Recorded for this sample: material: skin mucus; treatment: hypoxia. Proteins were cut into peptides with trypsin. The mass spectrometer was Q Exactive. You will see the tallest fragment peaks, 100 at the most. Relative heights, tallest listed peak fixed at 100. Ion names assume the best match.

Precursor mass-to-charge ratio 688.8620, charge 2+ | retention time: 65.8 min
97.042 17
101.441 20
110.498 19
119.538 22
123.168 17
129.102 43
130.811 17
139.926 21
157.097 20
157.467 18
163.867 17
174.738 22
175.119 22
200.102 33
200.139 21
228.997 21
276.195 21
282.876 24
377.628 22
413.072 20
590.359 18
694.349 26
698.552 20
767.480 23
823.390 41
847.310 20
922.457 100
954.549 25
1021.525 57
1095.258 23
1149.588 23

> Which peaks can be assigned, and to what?
129.102,a(2)
157.097,b(2)
175.119,y(1)
200.102,internal AQ
200.139,a(3)
694.349,y(5)
823.390,y(6)
922.457,y(7)
1021.525,y(8)
1149.588,y(9)

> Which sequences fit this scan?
{"GVAQVVEYNEIR": "99%"}

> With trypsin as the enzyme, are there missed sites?
Zero.

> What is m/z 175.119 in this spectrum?
m/z 175.119: y(1), the last residue (R), charge 1+.

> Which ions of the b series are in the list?
b2.